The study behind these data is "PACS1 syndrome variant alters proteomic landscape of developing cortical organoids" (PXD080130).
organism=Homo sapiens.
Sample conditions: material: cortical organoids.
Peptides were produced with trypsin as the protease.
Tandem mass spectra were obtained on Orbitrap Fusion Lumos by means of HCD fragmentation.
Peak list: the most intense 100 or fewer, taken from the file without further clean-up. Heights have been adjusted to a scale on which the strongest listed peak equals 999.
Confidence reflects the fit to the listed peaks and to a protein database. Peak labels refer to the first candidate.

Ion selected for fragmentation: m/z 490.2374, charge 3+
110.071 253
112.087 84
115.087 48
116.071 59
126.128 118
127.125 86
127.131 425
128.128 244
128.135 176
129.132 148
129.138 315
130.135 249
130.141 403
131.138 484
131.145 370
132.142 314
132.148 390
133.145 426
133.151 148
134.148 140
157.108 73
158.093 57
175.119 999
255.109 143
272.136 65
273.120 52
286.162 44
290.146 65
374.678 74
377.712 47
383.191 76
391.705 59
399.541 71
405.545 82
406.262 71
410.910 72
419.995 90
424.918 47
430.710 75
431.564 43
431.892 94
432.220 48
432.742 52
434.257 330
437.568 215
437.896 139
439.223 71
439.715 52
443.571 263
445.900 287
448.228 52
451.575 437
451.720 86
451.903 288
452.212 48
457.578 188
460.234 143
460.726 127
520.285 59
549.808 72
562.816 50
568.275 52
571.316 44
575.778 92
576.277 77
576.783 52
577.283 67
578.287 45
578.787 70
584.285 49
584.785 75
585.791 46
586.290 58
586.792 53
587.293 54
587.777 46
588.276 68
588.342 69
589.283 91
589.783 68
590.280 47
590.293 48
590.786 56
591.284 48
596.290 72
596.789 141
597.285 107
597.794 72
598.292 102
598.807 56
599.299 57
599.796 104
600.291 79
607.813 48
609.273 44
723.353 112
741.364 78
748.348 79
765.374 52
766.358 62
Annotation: 175.12 -> y1, 290.15 -> y2, 434.26 -> b1, 571.32 -> b2, 286.16 -> b2^2+, 157.11 -> y1-H2O, 158.09 -> y1-NH3, 272.14 -> y2-H2O, 273.12 -> y2-NH3, 598.81 -> b7-H3PO4^2+, 406.26 -> a1, 457.58 -> prec-H3PO4^3+, 110.07 -> H immonium, 112.09 -> R-NH3 immonium, 126.13 -> reporter, 127.13 -> reporter, 127.13 -> reporter, 128.13 -> reporter, 128.14 -> reporter, 129.13 -> reporter, 129.14 -> reporter, 130.14 -> reporter, 130.14 -> reporter, 131.14 -> reporter, 131.15 -> reporter, 132.14 -> reporter, 132.15 -> reporter, 133.15 -> reporter, 133.15 -> reporter, 134.15 -> reporter
Proposed peptide: (+304.21)-EHS(+79.97)RERDR, 0.98
Chemical formula: C49[13C]7H95N20[15N]2O22P; Precursor mass error: -0.1 ppm; Taxon: Homo sapiens